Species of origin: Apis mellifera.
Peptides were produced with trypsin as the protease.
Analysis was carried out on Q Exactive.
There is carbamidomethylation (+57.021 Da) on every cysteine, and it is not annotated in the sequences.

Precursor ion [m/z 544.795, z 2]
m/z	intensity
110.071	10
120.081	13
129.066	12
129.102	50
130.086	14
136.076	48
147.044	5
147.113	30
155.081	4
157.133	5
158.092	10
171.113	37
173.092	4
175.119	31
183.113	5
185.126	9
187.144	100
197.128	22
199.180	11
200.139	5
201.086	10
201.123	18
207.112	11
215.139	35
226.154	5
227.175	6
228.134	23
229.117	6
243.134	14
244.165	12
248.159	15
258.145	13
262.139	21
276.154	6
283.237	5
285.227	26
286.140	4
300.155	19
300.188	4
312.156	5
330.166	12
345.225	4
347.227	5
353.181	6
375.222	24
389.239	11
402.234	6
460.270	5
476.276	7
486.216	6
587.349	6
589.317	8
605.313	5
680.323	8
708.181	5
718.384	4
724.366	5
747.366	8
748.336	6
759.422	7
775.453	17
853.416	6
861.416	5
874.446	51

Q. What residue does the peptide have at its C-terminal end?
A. Lysine [K].

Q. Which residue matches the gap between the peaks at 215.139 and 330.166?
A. A residue mass of 115.027, that of aspartate (D), matches the observed gap of 115.027.

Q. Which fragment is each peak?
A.
129.102: y1-H2O+
130.086: y1-NH3+
147.113: y1+
187.144: a2+
197.128: b2-H2O+
215.139: b2+
258.145: y2-H2O+
276.154: y2+
286.140: internal-DAV
300.155: internal-IDA
312.156: b3-H2O+
330.166: b3+
389.239: y3+
460.270: y4+
589.317: y5+
759.422: y7+
874.446: y8+

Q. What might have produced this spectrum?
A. TIDAVEALEK
Estimated confidence: confident

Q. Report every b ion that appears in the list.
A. b2 and b3.

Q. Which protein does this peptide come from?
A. Galactokinase (100577378, A0A7M7GRZ4), residues 288 to 297.

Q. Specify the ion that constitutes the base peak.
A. m/z 187.144 is identified as a2+, representing the first 2 residues (TI), charge 1+, minus CO.